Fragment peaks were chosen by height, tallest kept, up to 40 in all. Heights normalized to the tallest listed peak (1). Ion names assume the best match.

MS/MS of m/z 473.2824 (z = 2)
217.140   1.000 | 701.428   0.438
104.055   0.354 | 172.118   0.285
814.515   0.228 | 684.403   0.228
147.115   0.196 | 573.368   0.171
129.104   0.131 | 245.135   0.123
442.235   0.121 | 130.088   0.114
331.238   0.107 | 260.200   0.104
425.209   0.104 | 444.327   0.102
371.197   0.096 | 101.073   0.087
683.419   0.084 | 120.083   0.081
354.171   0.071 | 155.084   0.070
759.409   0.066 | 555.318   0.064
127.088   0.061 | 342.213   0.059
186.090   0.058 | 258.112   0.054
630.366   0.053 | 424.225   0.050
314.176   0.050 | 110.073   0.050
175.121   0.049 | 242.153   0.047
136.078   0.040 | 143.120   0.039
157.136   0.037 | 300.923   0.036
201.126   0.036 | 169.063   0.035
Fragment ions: {"y1": 147.115, "y2": 260.200, "y3": 331.238, "y4": 444.327, "y5": 573.368, "y6": 701.428, "y7": 814.515, "b2": 245.135, "y1-H2O": 129.104, "y1-NH3": 130.088, "y6-H2O": 683.419, "y6-NH3": 684.403, "y6-H2O++": 342.213, "a2": 217.140, "internal LQ": 242.153, "internal QE": 258.112, "internal ELA": 314.176, "internal LQE": 371.197, "internal QELA": 442.235, "imm(Q)": 101.073, "imm(M)": 104.055}
Rank 1: MLQELAIK
Confidence: firm, 99%
Modifications: none
Elemental formula: C42H76N10O12S
Observed mass: 944.550 Da

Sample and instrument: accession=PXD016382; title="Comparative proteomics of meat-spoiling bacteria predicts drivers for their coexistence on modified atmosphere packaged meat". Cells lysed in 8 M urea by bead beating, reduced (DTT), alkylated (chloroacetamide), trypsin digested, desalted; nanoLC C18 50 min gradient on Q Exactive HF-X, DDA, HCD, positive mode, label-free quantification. Experimental condition: material: bacterial cells; medium: meat simulation medium; time: exponential growth phase. enzyme=trypsin. Acquisition details: instrument Q Exactive HF-X, fragmentation HCD.